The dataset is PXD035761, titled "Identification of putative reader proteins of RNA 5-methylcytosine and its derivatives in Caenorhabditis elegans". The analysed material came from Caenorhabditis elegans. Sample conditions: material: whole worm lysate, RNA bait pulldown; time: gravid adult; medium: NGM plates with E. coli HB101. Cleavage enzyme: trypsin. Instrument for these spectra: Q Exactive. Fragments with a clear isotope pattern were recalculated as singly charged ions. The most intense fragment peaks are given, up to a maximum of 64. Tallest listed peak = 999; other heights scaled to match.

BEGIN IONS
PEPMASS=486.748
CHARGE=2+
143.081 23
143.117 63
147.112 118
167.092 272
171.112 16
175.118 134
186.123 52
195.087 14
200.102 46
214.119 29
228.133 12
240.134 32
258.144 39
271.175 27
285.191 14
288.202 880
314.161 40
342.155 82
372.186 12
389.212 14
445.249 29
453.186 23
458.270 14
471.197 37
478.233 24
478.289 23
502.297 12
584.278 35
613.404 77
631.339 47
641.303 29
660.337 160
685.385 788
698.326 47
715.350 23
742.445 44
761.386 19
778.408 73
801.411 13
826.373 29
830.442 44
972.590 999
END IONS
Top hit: H[+57.0215]FELGGQK
Estimated probability: 85%
Competing matches: [+57.0215]-HFELGGQK 5%
Modifications: carbamidomethylation on H1
Elemental formula: C43H65N13O13
Intensity explained: 21%
Protein: Large ribosomal subunit protein eL42 (rpl-36A, P48166)
Location: 89-96
Stretches of unproven order: none
What each peak is (first sequence): 147.112: y1 | 389.212: y4 | 502.297: y5 | 631.339: y6 | 778.408: y7 | 342.155: b2 | 471.197: b3 | 584.278: b4 | 641.303: b5 | 698.326: b6 | 258.144: y2-NH3 | 372.186: y4-NH3 | 761.386: y7-NH3 | 453.186: b3-H2O | 167.092: a1 | 314.161: a2 | 478.233: precursor-NH3++ | 228.133: internal LGG